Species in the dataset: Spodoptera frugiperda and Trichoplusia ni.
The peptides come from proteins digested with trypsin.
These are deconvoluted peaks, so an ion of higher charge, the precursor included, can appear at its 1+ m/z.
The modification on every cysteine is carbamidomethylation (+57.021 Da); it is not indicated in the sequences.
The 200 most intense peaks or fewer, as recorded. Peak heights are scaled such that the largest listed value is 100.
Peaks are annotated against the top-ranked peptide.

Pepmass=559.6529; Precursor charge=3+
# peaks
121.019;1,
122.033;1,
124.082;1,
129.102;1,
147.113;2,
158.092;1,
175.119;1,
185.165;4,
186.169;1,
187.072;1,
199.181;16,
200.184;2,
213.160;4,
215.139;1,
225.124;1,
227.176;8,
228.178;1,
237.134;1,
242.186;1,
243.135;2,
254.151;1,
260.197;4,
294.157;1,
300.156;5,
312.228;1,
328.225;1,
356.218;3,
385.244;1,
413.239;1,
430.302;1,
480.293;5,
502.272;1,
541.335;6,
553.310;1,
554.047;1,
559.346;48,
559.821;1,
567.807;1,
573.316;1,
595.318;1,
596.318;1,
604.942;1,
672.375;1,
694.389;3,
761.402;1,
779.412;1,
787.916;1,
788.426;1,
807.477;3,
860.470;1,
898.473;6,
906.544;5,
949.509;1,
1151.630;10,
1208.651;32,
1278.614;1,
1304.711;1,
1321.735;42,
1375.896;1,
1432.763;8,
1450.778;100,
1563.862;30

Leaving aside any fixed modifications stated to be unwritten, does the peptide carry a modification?
No, nothing to report.

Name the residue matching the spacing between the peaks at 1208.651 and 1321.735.
The gap comes to 113.084. The residue that fits is leucine or isoleucine (L/I), residue mass 113.084.

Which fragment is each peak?
175.119: y1 +R
502.272: y4 +QQA
573.316: y5 +A
672.375: y6 +V
898.473: y8 +PE
1151.630: y10 +PR
1208.651: y11 +G
1321.735: y12 +L
1450.778: y13 +E
1563.862: y14 +L
227.176: b2 +LL
356.218: b3 +E
158.092: y1-NH3
567.807: y10-NH3 2+
596.318: y11-NH3 2+
1304.711: y12-NH3
1432.763: y13-H2O
199.181: a2
328.225: a3
215.139: internal LE-CO
225.124: internal LE-H2O
243.135: internal LE
300.156: internal ELG
413.239: internal LELG
200.184: a2 isotope
228.178: b2 isotope

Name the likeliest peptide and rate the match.
LLELGPRPEVAQQAR
Probability correct: 0.99

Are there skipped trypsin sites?
Count: 0.

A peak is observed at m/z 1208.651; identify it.
The signal at m/z 1208.651 is annotated y11: the last 11 residues (GPRPEVAQQAR), charge 1+.

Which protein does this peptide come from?
Coatomer subunit alpha (LOC118270806, A0A9R0DV21, Spodoptera frugiperda), residues 1144 to 1158 (shared; other genes: 2).

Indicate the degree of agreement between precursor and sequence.
Taking 559.6529 as the calculated m/z, the error equals 0.0 ppm.